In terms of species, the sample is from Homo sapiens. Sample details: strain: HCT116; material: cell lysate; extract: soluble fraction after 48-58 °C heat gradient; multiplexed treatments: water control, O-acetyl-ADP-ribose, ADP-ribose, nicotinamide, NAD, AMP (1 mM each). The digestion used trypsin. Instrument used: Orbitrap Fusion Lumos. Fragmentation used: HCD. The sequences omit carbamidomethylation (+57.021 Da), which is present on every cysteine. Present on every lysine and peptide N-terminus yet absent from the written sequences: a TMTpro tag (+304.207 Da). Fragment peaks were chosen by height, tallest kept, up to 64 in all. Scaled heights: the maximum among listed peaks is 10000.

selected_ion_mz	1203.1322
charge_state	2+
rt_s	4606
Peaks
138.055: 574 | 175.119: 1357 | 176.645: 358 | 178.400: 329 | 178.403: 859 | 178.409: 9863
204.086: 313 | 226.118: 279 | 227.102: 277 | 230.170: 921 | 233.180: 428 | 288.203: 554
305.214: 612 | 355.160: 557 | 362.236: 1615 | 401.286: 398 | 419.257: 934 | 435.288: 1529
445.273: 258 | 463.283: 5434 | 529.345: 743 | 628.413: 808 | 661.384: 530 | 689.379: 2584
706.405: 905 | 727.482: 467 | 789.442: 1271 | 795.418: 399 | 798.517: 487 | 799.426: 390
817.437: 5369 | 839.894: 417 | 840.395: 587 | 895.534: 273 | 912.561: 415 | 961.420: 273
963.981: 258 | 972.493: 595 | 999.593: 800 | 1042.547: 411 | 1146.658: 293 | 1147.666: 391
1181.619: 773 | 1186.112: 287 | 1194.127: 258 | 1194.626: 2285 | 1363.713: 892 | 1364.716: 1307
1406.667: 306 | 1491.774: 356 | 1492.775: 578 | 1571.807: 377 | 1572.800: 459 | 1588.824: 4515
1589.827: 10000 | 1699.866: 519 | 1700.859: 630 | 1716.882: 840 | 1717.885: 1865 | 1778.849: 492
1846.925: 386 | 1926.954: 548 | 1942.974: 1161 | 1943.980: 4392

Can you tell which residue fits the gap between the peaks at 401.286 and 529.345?
The match is glutamine (Q): gap 128.059, residue mass 128.059.

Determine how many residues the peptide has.
The peptide has 19 residues.

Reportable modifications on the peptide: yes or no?
No, there is none to report.

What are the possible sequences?
* GTPEQPQCGFSNAVVQILR, probability 0.99

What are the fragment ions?
175.119 -> y1+ | 288.203 -> y2+ | 401.286 -> y3+ | 529.345 -> y4+ | 628.413 -> y5+ | 727.482 -> y6+ | 798.517 -> y7+ | 912.561 -> y8+ | 999.593 -> y9+ | 1146.658 -> y10+ | 1363.713 -> y12+ | 1491.774 -> y13+ | 1588.824 -> y14+ | 1716.882 -> y15+ | 1942.974 -> y17+ | 362.236 -> b1+ | 463.283 -> b2+ | 689.379 -> b4+ | 817.437 -> b5+ | 1042.547 -> b7+ | 1406.667 -> b10+ | 895.534 -> y8-NH3+ | 1571.807 -> y14-NH3+ | 1699.866 -> y15-NH3+ | 445.273 -> b2-H2O+ | 799.426 -> b5-H2O+ | 435.288 -> a2+ | 661.384 -> a4+ | 789.442 -> a5+ | 1194.127 -> parent-H2O++ | 1194.626 -> parent-NH3++ | 226.118 -> internal-QP | 227.102 -> internal-PE | 355.160 -> internal-PEQ | 305.214 -> whole tag | 1147.666 -> y10+ isotope | 1364.716 -> y12+ isotope | 1492.775 -> y13+ isotope | 1572.800 -> y14-NH3+ isotope | 1700.859 -> y15-NH3+ isotope

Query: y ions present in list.
y1, y2, y3, y4, y5, y6, y7, y8, y9, y10, y12, y13, y14, y15 and y17.

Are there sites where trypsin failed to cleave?
Zero missed sites.

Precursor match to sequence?
Theory gives m/z 1203.1320; the error is then +0.2 ppm.